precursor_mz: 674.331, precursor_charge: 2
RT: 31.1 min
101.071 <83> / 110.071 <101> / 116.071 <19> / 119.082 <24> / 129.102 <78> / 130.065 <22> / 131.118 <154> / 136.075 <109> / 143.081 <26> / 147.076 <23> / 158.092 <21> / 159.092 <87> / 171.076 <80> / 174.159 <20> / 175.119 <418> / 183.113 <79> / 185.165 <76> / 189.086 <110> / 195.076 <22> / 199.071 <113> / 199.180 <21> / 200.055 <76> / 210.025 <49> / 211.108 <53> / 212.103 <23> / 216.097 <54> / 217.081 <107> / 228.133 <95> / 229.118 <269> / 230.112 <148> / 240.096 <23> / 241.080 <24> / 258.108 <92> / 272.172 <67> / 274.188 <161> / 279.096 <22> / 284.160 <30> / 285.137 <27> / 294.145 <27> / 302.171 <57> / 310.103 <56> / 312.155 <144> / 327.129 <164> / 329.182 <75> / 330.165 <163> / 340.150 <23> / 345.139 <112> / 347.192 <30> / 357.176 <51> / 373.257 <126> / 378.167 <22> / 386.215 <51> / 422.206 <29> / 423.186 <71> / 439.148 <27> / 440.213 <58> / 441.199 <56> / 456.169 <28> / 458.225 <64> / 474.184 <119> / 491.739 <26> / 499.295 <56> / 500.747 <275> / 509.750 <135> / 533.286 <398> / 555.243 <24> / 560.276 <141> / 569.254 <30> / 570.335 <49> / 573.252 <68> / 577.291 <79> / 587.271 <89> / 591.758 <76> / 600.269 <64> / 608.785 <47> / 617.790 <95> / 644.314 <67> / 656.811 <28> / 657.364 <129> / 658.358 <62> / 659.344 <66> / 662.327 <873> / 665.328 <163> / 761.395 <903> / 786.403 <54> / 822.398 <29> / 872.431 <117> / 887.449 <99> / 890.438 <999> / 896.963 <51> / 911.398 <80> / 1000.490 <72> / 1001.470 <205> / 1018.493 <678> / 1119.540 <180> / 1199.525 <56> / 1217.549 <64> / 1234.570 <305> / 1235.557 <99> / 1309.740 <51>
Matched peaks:
m/z 175.119: y1
m/z 274.188: y2
m/z 373.257: y3
m/z 533.286: y4
m/z 662.327: y5
m/z 761.395: y6
m/z 890.438: y7
m/z 1018.493: y8
m/z 509.750: y8^2
m/z 1119.540: y9
m/z 560.276: y9^2
m/z 1234.570: y10
m/z 617.790: y10^2
m/z 229.118: b2
m/z 330.165: b3
m/z 458.225: b4
m/z 587.271: b5
m/z 158.092: y1-NH3
m/z 644.314: y5-H2O
m/z 872.431: y7-H2O
m/z 1000.490: y8-H2O
m/z 1001.470: y8-NH3
m/z 500.747: y8-H2O^2
m/z 1217.549: y10-NH3
m/z 608.785: y10-H2O^2
m/z 211.108: b2-H2O
m/z 312.155: b3-H2O
m/z 440.213: b4-H2O
m/z 441.199: b4-NH3
m/z 569.254: b5-H2O
m/z 302.171: a3
m/z 665.328: p-H2O^2
m/z 189.086: int(N(deam)T-CO)
m/z 199.071: int(N(deam)T-H2O)
m/z 212.103: int(TQ-H2O)
m/z 217.081: int(N(deam)T)
m/z 230.112: int(TQ)
m/z 240.096: int(QE-H2O)
m/z 258.108: int(QE)
m/z 327.129: int(N(deam)TQ-H2O)
m/z 345.139: int(N(deam)TQ)
m/z 357.176: int(QEV)
m/z 474.184: int(N(deam)TQE)
m/z 101.071: immonium Q
Possible sequences:
1. LN(deam)TQEVEC(cam)VVR (prob. 0.99)
Formula: C55H94N16O21S
Theoretical neutral mass: 1346.6500 Da
Explained intensity: 74%
Bond coverage: 10 of 10
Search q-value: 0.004
Measured neutral mass: 1346.647 Da
Residues whose order the peaks leave open: none

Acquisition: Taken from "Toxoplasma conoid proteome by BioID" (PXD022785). In terms of species, the sample is from Toxoplasma gondii RH. The sample: strain: RH Δku80 TATi; material: tachyzoites; treatment: biotin; dose: 150 µM; time: 24 h; medium: ED1 medium in human foreskin fibroblasts; extract: streptavidin pulldown. Enzymatic digestion was performed using trypsin. MS/MS acquired on Q Exactive.